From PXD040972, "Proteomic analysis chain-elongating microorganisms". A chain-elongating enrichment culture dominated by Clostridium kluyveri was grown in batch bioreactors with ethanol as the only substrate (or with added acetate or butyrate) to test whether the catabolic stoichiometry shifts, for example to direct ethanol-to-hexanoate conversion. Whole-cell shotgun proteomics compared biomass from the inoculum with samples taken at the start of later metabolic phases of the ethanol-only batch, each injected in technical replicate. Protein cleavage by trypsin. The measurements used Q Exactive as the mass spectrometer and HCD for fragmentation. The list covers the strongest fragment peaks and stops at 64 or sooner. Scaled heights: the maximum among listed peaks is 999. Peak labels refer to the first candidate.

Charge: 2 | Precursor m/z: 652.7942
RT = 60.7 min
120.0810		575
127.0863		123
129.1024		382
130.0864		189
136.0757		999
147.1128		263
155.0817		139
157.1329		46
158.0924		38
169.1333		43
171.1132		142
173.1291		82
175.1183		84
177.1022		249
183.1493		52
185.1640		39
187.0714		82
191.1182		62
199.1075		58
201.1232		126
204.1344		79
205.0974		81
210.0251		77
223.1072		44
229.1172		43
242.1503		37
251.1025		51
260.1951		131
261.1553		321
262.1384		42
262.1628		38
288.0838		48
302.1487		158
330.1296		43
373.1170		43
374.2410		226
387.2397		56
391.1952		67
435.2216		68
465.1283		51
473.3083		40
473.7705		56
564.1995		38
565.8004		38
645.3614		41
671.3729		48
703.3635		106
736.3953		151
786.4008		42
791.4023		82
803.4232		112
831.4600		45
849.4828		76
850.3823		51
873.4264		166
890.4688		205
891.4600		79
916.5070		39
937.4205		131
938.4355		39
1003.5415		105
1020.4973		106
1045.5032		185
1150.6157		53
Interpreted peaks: 147.1128: y1+, 204.1344: y2+, 261.1553: y3+, 374.2410: y4+, 473.3083: y5+, 703.3635: y7+, 937.4205: y9+, 205.0974: b2+, 129.1024: y1-H2O+, 130.0864: y1-NH3+, 786.4008: y8-CH4SO+, 873.4264: y9-CH4SO+, 177.1022: a2+, 171.1132: internal IG, 223.1072: internal YS-CO, 251.1025: internal YS, 330.1296: internal DDV, 465.1283: internal SM[Oxidation]DD, 120.0810: F immonium, 136.0757: Y immonium
Ranking:
1) GFYSM[Oxidation]DDVIGGK | secure
Share of listed intensity explained: 56%; Backbone bonds with an ion: 8 of 11; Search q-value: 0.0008; Measured neutral mass: 1303.574 Da